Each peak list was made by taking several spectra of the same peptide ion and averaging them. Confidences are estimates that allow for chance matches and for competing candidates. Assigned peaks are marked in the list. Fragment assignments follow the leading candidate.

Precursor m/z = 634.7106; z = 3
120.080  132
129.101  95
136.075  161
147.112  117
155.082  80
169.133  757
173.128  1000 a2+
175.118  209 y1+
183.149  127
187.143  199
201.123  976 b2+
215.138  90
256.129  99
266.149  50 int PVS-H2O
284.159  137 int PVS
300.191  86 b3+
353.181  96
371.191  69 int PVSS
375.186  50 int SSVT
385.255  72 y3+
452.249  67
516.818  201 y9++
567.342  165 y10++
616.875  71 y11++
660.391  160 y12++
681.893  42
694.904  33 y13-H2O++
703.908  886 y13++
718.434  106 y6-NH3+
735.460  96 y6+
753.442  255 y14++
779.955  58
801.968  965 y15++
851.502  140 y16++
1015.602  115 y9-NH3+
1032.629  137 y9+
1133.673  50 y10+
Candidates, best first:
1. TVVPVSSVTPVTPPRPLR (confidence 0.99)
Mods: none; Formula: C86H148N24O24; Monoisotopic mass: 1901.1098 Da; Matched intensity: 74%; Stretches of unproven order: T1-V2, P10-T12, P13-R15, P16-L17

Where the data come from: The sample was taken from Escherichia coli. Fragmented using HCD.